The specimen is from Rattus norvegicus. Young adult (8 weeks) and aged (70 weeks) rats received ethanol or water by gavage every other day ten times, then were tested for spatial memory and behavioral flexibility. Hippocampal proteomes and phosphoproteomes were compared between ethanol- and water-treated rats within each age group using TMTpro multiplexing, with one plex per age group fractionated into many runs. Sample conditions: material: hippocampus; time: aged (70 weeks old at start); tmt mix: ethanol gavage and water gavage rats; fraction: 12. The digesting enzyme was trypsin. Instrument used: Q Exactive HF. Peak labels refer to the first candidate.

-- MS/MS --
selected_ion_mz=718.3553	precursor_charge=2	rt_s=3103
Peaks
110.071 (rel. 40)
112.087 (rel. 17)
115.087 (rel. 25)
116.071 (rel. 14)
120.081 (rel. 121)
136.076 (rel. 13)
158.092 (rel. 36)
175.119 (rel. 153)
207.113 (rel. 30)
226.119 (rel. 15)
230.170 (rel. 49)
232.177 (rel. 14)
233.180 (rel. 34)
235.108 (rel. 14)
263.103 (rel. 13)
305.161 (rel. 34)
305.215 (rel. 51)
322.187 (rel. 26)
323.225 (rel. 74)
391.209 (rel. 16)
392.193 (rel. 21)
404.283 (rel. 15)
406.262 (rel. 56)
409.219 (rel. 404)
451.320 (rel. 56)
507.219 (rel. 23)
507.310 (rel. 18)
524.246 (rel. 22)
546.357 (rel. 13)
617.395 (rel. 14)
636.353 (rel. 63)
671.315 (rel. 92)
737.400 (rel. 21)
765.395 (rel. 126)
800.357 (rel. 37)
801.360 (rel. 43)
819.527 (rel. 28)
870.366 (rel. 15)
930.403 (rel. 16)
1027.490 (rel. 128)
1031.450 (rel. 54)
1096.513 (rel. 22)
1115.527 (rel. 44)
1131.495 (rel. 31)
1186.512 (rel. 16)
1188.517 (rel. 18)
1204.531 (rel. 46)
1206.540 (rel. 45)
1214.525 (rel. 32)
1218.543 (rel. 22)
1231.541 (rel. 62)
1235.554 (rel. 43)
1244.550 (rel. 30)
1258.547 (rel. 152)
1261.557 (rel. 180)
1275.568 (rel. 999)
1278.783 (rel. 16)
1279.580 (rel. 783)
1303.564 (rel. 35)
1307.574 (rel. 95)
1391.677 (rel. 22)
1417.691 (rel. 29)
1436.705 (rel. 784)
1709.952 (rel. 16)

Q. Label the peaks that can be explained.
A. y1 at 175.119; y2 at 322.187; y3 at 409.219; y4 at 524.246; y5 at 671.315; y6 at 800.357; b1 at 406.262; b2 at 507.310; b3 at 636.353; b4 at 765.395; b6 at 1027.490; y1-NH3 at 158.092; y2-NH3 at 305.161; y3-H2O at 391.209; y3-NH3 at 392.193; y4-NH3 at 507.219; b7-H2O at 1096.513; a4 at 737.400; R-NH3 immonium at 112.087; F immonium at 120.081; tag ion at 305.215

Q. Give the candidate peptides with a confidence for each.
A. (tmtpro)-TTEEFDSFR
Chance of being right: 99%
Competing matches: none